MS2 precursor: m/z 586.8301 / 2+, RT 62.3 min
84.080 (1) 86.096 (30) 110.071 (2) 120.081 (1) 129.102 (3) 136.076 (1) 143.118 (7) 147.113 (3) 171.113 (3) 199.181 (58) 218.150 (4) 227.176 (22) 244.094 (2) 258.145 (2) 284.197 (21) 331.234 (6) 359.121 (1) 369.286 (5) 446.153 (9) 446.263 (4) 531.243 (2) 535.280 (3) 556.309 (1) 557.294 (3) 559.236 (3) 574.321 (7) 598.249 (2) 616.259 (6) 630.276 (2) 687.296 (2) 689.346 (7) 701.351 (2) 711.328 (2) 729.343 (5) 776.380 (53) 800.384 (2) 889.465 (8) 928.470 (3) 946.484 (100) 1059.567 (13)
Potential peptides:
- LLGISDQDIAK (99%)
Elemental formula: C51H89N13O18 | Calculated monoisotopic mass: 1171.6449 Da | Precursor mass error: +0.7 ppm
Assigned peaks: 84.080 = imm K-NH3, 86.096 = imm L/I, 129.102 = y1-H2O, 143.118 = LG-CO internal, 147.113 = y1, 171.113 = LG internal, 199.181 = a2, 218.150 = y2, 227.176 = b2, 244.094 = DQ internal, 258.145 = GIS internal, 284.197 = b3, 331.234 = y3, 359.121 = DQD internal, 446.153 = SDQD internal, 446.263 = y4, 556.309 = y5-H2O, 557.294 = y5-NH3, 574.321 = y5, 689.346 = y6, 776.380 = y7, 889.465 = y8, 928.470 = y9-H2O, 946.484 = y9, 1059.567 = y10

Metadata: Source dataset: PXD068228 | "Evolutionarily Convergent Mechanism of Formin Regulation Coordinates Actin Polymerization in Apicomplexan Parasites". The biological source of the sample is Toxoplasma gondii ME49. Sample conditions: strain: ME49; extract: in-gel tryptic digest. Proteins were digested with trypsin. Acquisition was done on Orbitrap Eclipse.